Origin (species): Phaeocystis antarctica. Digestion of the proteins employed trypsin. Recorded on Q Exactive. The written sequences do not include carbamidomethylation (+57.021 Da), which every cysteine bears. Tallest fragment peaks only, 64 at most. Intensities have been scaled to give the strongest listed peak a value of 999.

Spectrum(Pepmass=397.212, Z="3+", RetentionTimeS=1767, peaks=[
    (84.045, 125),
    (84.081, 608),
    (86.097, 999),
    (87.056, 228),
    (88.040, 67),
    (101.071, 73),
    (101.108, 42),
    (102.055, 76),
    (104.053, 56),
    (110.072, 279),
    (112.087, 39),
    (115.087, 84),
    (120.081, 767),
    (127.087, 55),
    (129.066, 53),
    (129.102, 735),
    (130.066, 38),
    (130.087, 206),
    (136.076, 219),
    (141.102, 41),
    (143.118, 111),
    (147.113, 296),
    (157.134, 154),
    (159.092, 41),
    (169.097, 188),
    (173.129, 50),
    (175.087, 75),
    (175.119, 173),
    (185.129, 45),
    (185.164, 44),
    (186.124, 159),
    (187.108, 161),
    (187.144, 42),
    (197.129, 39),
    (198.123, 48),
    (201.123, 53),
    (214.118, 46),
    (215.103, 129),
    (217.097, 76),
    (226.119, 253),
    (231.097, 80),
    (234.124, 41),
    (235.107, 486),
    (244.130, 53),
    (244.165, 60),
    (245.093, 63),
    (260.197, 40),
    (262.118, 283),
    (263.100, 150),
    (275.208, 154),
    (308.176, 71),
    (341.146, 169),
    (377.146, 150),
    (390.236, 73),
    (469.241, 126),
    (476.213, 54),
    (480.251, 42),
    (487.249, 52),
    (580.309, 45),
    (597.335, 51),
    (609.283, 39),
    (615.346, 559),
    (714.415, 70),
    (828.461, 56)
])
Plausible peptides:
- VDFNVPQDKK (0.99)
Modified residues: none
Formula: C53H84N14O17
Monoisotopic mass: 1188.6139 Da
Cleavages seen: 7 of 9
Identified fragments:
84.045	Imm-Q-NH3
84.081	Imm-K-NH3
87.056	Imm-N
88.040	Imm-D
101.071	Imm-Q
101.108	Imm-K
120.081	Imm-F
129.102	y1-H2O+
130.087	y1-NH3+
147.113	y1+
187.108	a2+
215.103	b2+
275.208	y2+
308.176	y5++
341.146	PQD internal
377.146	DFN internal
390.236	y3+
469.241	PQDK internal
476.213	b4+
597.335	y5-H2O+
615.346	y5+
714.415	y6+
828.461	y7+